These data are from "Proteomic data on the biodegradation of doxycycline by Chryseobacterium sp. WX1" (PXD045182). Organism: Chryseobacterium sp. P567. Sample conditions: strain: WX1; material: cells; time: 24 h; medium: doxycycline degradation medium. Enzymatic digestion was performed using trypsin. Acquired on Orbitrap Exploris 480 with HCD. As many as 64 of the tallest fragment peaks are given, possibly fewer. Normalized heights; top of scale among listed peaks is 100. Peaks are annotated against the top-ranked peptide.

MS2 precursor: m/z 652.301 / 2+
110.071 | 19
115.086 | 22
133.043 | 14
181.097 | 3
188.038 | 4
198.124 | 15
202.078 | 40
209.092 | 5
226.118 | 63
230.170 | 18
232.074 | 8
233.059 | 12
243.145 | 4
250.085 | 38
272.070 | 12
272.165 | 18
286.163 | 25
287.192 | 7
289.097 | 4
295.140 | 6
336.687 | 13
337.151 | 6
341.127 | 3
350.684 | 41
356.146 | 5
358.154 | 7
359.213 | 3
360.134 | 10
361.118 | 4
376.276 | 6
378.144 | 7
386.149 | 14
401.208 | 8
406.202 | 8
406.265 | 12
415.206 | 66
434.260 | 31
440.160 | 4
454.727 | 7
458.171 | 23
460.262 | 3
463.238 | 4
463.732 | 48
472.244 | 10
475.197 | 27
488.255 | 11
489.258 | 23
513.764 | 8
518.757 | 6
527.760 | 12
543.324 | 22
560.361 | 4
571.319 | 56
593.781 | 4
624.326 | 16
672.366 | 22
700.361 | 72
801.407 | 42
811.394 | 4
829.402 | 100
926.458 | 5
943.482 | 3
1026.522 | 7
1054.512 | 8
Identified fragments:
250.085,y2+ +C(cam)A
378.144,y3+ +Q
475.197,y4+ +P
287.192,b1+ +(tmt)-G
434.260,b2+ +F
571.319,b3+ +H
700.361,b4+ +E
350.684,b4++
829.402,b5+ +E
415.206,b5++
926.458,b6+ +P
463.732,b6++
1054.512,b7+ +Q
527.760,b7++
232.074,y2-H2O+
360.134,y3-H2O+
361.118,y3-NH3+
458.171,y4-NH3+
811.394,b5-H2O+
406.202,b5-H2O++
454.727,b6-H2O++
518.757,b7-H2O++
406.265,a2+
543.324,a3+
672.366,a4+
801.407,a5+
1026.522,a7+
198.124,internal-PQ-CO
226.118,internal-PQ
289.097,internal-QC(cam)
356.146,internal-EEP
386.149,internal-PQC(cam)
110.071,imm H
133.043,imm C(cam)
230.170,cleaved tag
Peptide candidates:
#1 (tmt)-GFHEEPQC(cam)A, very strong, 99%
Formula: C53[13C]4H83N14[15N]O18S; Theoretical neutral mass: 1302.5866 Da; Cleavages seen: 7 of 8; Order not shown by the fragments: C8-A9